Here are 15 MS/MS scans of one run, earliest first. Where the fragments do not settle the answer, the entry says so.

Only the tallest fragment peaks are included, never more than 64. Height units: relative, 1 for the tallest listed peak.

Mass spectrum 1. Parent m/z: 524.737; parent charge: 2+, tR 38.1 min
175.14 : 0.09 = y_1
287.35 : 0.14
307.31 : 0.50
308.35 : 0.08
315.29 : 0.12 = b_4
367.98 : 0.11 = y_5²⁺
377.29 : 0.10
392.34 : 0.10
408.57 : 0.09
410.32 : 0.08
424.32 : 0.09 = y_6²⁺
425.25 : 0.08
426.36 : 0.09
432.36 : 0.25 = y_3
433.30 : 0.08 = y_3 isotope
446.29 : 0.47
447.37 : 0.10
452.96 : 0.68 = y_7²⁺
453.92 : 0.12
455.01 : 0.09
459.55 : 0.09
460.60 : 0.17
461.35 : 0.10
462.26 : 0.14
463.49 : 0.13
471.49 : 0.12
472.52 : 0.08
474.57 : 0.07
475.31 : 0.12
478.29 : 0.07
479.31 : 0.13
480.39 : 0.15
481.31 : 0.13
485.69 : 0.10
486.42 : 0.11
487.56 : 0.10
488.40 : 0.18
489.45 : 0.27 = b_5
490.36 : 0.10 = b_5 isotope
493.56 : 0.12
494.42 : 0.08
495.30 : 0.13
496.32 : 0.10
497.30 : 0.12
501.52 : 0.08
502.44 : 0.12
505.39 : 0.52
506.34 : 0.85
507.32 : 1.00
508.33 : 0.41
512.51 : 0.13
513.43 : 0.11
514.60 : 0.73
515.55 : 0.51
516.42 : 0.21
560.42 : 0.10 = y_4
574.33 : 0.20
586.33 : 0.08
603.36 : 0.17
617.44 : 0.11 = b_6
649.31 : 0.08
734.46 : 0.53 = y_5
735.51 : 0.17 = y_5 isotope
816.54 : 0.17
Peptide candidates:
1) SGGLC[+71.0371]QPC[+57.0215]R (90%)

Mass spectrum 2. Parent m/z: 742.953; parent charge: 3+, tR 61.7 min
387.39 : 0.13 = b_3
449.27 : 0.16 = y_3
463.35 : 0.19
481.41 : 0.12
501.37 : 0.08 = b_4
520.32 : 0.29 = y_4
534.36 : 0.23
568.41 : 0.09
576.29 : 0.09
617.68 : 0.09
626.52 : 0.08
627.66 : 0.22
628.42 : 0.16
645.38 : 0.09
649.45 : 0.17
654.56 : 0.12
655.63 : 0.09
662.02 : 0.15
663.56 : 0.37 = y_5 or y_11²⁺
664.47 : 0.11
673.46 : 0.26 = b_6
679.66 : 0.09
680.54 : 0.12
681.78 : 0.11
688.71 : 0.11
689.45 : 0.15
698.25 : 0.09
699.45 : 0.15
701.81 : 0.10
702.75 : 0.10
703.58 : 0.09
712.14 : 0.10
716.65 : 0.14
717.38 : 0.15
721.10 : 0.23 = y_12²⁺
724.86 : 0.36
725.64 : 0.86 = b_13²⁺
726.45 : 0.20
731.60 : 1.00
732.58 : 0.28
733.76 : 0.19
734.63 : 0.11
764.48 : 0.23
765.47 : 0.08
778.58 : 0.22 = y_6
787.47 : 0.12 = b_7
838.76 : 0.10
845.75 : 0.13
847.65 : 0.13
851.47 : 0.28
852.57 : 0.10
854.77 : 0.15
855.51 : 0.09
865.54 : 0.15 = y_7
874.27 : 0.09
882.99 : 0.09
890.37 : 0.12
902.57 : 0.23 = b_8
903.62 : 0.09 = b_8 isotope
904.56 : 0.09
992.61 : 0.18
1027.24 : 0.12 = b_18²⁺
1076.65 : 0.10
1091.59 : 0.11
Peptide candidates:
1) LLC[+57.0215]NGDNDC[+57.0215]GDQSDE[+14.0157]ANC[+57.0215]R (30%)
2) LLC[+57.0215]NGDNDC[+57.0215]GDQSD[+14.0157]EANC[+57.0215]R (30%)
3) LLC[+57.0215]NGDNDC[+57.0215]GD[+14.0157]QSDEANC[+57.0215]R (10%)
4) LLC[+57.0215]NGDND[+14.0157]C[+57.0215]GDQSDEANC[+57.0215]R (5%)

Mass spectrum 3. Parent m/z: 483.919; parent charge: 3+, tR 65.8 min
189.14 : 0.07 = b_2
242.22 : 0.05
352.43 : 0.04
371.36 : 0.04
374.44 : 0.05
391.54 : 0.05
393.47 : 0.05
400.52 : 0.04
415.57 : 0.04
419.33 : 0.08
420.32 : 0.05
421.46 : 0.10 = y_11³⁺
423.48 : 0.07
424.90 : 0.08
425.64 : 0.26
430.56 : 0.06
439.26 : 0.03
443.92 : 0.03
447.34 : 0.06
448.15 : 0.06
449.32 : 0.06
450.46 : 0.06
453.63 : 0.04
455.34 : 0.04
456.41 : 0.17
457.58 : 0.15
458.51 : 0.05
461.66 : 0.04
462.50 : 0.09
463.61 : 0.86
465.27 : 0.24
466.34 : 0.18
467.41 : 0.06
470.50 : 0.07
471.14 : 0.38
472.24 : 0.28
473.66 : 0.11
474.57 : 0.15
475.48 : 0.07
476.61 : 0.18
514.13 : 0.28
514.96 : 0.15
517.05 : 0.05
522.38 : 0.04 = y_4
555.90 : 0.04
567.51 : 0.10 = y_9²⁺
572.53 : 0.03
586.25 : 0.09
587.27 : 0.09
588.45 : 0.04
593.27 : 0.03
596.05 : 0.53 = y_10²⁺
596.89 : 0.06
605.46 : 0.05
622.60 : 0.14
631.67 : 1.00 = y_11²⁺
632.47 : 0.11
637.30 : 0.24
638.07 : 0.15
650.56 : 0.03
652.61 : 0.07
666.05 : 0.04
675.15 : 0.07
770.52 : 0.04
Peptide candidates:
1) TSAGTRQ[+0.9840]PQFISR (85%)
2) TSAGTRQPQ[+0.9840]FISR (5%)

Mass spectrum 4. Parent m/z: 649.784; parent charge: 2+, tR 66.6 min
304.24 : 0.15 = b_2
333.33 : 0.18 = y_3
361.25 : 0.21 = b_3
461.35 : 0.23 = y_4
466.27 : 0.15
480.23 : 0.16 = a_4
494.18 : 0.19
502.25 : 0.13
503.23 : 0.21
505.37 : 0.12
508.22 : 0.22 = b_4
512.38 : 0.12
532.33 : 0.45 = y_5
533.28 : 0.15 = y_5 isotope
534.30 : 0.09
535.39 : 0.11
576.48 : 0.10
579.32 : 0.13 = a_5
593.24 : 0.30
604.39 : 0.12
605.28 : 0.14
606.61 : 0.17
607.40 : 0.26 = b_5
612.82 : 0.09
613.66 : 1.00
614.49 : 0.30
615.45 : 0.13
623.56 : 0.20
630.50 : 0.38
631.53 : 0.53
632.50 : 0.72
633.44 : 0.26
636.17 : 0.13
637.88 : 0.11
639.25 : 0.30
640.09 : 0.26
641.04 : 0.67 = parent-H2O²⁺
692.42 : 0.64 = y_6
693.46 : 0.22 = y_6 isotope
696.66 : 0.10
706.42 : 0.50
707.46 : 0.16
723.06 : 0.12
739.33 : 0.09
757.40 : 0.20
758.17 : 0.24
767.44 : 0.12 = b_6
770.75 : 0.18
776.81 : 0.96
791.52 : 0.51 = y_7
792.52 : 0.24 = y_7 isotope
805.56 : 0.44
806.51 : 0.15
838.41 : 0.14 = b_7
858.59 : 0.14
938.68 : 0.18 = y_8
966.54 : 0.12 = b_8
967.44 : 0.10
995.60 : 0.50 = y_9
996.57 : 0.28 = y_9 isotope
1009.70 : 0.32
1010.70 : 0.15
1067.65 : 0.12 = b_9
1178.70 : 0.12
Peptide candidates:
1) C[+71.0371]EGFVC[+57.0215]AQTGR (75%)

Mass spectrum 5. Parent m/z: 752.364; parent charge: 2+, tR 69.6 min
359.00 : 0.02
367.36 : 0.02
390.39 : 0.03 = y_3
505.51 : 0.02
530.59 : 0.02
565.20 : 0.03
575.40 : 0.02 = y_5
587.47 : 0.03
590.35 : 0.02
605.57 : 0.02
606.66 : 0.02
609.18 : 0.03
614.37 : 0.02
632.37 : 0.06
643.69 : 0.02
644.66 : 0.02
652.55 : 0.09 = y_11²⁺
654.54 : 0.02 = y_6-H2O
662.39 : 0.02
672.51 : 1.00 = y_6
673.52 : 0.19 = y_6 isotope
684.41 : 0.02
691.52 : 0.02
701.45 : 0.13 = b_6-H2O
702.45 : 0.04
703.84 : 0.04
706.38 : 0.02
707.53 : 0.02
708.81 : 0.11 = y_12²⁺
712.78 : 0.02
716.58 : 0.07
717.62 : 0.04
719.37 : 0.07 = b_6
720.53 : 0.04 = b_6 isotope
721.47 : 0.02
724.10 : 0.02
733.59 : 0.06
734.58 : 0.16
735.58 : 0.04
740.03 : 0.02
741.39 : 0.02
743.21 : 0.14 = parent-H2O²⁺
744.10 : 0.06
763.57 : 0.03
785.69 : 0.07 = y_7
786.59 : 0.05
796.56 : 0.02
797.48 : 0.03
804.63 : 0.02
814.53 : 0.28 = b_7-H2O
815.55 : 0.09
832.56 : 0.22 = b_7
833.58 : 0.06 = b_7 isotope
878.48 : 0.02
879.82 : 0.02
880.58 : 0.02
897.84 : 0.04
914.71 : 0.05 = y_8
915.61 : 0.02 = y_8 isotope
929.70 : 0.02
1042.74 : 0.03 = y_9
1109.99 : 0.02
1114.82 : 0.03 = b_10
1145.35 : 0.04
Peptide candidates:
1) SISC[+71.0371]QEIPGQQSR (65%)

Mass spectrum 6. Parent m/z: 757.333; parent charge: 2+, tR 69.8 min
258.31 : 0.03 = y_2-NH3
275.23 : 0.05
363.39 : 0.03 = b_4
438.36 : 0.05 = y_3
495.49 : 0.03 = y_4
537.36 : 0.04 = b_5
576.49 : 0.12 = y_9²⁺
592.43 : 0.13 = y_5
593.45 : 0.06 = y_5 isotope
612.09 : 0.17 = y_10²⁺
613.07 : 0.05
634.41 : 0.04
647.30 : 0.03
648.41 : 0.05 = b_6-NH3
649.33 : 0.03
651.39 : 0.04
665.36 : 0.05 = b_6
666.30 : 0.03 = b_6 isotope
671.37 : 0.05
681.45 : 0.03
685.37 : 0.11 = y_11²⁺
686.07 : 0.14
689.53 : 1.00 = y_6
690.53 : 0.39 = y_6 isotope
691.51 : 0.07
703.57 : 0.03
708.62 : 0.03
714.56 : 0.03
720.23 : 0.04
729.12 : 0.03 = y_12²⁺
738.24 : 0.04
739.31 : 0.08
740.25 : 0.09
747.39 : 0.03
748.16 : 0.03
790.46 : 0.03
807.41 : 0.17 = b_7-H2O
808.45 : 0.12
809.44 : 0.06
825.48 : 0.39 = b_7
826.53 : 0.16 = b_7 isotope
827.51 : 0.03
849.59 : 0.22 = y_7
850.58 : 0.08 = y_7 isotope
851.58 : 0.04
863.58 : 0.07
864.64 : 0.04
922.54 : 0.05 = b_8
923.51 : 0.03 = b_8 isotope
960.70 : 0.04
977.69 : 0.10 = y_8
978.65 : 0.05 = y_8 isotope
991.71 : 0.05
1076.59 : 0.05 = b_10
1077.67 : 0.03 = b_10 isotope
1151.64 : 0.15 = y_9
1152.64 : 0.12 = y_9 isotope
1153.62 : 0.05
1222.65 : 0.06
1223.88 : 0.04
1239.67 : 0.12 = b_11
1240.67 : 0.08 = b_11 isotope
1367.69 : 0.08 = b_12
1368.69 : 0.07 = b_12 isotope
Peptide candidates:
1) GSFAC[+71.0371]QC[+57.0215]PPGYQK (90%)

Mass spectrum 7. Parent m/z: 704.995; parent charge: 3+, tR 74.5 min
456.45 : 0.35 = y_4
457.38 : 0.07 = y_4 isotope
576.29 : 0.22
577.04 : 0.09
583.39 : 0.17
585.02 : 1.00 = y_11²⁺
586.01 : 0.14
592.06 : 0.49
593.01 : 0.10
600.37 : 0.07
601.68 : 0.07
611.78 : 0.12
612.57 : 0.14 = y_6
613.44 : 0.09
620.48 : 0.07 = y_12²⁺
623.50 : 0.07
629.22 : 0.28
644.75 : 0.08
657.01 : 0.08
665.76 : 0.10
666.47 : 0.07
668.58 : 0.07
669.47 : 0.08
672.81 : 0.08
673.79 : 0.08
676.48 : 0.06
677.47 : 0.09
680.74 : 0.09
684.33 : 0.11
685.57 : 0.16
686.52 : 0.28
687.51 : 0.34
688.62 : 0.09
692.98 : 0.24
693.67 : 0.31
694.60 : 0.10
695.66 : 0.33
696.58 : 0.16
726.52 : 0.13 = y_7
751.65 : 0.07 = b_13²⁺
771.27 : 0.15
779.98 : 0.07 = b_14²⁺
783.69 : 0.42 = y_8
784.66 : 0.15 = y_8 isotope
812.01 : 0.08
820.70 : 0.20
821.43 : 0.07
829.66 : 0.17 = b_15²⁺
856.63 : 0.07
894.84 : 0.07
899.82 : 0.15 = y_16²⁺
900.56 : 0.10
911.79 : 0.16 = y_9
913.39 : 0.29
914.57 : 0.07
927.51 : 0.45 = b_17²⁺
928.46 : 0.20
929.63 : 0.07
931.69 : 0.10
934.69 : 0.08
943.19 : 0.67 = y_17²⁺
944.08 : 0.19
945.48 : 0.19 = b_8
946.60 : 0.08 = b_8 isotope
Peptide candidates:
1) EVSSC[+71.0371]HC[+57.0215]APC[+57.0215]QGNGVPVLK (70%)

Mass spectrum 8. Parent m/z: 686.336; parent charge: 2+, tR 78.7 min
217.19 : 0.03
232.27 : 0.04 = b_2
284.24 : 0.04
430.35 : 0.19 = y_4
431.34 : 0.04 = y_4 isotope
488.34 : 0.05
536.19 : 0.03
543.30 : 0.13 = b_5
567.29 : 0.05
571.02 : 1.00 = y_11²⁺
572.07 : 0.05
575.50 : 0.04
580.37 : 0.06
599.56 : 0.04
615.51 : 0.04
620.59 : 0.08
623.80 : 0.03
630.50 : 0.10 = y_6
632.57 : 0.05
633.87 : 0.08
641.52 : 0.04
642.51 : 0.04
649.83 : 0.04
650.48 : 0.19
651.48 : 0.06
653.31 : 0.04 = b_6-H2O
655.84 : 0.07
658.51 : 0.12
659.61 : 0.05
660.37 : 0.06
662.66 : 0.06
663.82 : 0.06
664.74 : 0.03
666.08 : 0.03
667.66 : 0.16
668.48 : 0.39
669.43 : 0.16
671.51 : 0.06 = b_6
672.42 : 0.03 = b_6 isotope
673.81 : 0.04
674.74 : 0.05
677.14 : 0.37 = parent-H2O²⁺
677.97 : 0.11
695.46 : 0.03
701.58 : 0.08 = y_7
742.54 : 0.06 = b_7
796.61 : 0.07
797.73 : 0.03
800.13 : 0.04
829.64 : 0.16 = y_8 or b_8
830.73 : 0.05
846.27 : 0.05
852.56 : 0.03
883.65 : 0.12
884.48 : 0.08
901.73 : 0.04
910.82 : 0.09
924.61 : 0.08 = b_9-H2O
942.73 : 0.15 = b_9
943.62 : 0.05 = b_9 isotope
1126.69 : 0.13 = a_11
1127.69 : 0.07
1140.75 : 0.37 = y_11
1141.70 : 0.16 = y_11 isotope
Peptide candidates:
1) GC[+71.0371]PDVQASLPDAK (30%)

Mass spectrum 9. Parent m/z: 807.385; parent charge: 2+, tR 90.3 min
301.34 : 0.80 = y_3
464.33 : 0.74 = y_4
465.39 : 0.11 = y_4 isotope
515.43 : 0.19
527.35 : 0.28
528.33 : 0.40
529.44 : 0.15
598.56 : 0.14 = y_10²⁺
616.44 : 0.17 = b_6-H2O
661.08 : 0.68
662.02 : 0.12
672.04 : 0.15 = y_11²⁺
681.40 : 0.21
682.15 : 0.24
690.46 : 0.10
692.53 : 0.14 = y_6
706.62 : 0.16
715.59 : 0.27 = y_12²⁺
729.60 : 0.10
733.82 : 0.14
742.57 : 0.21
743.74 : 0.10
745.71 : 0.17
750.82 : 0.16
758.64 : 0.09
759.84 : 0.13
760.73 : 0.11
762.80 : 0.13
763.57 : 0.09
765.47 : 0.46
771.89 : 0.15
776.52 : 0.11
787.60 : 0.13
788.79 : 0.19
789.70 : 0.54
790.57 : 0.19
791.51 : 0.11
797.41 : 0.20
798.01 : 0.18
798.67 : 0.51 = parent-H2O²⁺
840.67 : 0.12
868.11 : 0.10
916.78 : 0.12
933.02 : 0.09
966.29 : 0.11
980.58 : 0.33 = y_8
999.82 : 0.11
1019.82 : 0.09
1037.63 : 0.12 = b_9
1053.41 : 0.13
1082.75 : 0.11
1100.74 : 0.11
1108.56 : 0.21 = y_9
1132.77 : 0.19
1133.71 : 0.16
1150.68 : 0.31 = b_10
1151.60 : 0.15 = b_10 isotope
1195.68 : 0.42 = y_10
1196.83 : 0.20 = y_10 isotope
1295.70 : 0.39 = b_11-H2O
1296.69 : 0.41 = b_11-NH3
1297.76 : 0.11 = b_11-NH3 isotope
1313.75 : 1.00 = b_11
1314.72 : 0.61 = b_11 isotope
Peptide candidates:
1) IASFSQNC[+71.0371]DIYPGK (70%)

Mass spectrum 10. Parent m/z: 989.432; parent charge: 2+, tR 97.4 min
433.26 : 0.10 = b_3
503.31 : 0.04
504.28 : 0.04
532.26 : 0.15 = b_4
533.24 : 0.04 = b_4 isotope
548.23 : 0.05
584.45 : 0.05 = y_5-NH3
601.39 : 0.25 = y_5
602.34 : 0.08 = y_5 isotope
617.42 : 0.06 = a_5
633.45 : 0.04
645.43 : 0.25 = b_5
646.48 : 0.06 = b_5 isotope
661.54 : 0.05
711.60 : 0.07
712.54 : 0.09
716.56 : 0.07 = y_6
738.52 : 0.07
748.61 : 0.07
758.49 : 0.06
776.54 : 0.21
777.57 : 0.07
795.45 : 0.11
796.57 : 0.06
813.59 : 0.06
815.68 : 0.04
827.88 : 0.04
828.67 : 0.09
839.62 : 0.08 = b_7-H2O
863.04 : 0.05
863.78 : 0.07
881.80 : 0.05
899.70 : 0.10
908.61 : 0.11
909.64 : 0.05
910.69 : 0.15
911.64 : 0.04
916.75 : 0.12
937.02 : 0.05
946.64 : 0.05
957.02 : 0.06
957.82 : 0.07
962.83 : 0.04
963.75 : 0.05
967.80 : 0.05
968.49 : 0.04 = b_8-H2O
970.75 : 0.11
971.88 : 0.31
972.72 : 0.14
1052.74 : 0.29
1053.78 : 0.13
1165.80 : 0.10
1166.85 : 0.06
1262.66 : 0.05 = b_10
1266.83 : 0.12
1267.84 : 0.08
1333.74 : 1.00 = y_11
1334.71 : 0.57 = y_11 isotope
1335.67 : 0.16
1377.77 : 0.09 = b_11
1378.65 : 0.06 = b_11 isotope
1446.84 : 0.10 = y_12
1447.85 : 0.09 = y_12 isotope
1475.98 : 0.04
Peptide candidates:
1) C[+57.0215]EE[+14.0157]VIPDEEFDPQNSR (45%)
2) C[+57.0215]E[+14.0157]EVIPDEEFDPQNSR (45%)

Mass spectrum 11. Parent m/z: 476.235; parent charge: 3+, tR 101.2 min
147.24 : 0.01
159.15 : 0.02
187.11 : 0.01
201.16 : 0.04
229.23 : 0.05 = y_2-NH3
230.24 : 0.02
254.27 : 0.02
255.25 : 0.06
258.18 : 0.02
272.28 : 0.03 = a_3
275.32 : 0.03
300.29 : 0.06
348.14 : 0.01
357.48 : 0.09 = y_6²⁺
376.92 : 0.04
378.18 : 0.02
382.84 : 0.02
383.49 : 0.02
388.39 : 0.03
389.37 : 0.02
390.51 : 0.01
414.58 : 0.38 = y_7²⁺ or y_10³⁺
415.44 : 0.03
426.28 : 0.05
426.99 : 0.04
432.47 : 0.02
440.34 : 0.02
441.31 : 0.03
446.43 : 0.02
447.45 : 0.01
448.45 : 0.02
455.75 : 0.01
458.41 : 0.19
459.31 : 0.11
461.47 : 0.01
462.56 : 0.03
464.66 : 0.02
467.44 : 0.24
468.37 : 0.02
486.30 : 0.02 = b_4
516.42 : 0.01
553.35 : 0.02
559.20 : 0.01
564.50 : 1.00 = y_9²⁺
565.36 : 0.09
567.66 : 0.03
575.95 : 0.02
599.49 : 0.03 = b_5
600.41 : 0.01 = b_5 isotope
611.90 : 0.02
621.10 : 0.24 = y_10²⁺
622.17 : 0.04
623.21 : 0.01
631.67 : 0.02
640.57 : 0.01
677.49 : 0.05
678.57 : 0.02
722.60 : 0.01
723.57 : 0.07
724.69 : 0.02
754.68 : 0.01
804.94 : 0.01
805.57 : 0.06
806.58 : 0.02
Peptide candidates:
1) N[+0.9840]AIWIDC[+57.0215]GIHAR (98%)

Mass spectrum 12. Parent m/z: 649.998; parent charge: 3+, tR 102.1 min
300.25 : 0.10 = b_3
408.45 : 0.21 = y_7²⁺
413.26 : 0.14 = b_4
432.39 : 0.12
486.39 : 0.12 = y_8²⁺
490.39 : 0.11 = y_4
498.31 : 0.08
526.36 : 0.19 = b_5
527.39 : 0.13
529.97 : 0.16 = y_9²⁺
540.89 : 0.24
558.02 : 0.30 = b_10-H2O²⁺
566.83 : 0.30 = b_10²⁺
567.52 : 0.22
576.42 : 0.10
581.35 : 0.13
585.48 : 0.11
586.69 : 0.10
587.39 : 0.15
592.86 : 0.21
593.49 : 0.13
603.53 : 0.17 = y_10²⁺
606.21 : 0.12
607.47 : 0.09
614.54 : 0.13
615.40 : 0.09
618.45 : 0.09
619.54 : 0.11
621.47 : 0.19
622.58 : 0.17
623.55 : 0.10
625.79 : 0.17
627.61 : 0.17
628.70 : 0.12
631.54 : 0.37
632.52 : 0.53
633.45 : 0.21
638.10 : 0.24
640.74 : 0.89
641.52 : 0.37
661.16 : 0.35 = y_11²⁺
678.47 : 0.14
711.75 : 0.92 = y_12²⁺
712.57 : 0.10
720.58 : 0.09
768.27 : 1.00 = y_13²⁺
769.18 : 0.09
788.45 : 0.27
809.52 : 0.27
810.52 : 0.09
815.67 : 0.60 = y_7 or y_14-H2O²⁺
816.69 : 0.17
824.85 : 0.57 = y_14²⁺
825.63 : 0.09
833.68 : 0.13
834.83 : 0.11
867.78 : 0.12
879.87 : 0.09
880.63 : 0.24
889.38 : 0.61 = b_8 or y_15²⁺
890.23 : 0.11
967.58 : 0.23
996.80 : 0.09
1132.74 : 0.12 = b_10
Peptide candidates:
1) GIEILTDM[+15.9949]SRPVELSDR picked at isotope +1 (35%)

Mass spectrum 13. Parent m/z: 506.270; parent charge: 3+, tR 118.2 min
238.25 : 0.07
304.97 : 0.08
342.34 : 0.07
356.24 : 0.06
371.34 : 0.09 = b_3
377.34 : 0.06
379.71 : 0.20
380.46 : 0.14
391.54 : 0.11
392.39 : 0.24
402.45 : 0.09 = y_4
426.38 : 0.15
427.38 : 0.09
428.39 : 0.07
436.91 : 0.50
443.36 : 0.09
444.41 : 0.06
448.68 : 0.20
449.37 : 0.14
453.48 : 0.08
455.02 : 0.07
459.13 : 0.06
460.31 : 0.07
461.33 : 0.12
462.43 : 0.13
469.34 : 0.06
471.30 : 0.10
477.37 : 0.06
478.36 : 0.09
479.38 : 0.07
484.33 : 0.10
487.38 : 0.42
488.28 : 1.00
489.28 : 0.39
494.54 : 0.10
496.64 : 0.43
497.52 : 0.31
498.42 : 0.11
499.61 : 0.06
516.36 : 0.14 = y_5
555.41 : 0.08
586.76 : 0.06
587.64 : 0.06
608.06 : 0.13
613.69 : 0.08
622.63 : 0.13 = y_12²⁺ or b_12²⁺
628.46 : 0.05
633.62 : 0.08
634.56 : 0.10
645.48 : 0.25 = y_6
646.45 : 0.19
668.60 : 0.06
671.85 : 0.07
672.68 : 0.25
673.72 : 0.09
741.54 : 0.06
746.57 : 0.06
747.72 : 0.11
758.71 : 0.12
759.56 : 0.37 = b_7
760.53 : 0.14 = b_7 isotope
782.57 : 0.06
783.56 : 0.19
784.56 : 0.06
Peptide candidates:
1) VC[+71.0371]PFAGILENGAVR (70%)

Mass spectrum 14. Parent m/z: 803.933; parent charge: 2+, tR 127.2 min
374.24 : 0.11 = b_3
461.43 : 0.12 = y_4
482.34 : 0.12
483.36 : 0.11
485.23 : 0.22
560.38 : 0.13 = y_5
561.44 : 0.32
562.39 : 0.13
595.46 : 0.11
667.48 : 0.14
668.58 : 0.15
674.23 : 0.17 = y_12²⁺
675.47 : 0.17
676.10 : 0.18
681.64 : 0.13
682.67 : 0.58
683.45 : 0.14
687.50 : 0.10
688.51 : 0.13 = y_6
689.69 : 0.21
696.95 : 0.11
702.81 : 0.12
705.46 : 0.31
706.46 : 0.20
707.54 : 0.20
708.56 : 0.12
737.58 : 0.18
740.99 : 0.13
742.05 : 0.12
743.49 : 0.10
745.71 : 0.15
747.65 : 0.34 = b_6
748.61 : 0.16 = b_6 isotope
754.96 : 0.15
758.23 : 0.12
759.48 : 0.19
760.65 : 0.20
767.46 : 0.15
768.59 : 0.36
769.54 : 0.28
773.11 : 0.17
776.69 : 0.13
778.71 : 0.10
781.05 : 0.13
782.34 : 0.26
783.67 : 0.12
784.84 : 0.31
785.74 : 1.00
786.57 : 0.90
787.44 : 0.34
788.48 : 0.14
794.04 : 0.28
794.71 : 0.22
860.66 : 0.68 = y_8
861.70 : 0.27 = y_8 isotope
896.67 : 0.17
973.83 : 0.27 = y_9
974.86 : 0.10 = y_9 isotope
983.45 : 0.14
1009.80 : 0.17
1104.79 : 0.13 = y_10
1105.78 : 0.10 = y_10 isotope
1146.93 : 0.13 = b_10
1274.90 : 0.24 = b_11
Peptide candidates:
1) LFLEMIGN[+0.9840]QVQSVK (80%)
2) LFLEMIGNQ[+0.9840]VQSVK (15%)

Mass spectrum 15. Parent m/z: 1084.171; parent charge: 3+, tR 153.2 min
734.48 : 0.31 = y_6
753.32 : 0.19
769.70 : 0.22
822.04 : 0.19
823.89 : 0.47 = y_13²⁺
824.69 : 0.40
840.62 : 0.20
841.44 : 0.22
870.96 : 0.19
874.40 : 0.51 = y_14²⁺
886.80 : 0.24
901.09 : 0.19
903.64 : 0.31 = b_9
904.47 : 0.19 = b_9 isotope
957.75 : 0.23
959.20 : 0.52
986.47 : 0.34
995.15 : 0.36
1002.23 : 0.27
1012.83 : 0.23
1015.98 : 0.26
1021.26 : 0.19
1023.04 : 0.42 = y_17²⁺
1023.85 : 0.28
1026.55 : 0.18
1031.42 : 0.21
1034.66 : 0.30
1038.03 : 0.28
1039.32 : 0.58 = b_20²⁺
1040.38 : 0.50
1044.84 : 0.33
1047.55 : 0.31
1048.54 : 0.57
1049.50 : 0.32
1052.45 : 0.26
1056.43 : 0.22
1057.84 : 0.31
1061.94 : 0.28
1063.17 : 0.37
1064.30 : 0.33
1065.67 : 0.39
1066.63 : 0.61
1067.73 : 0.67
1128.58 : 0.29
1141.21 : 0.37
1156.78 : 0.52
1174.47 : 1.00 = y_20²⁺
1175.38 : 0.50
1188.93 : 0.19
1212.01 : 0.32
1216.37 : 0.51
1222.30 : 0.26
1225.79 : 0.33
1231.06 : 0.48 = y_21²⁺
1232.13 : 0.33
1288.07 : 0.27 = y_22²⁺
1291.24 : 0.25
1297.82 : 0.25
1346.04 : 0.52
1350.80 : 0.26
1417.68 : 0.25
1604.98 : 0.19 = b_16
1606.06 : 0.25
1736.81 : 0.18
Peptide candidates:
1) TAGYGINILGMDPLSTPFDNEFYN[+0.9840]GLC[+57.0215]NR (75%)
2) TAGYGINILGMDPLSTPFDNEFYNGLC[+57.0215]N[+0.9840]R (10%)

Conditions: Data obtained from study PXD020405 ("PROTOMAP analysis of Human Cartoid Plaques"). The analysed material came from Homo sapiens. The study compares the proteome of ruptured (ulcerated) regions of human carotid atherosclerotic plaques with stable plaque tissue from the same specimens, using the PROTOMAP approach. The protease used was trypsin. Fragmentation by CID. Fragments were measured at unit resolution, so match them within 0.5 m/z.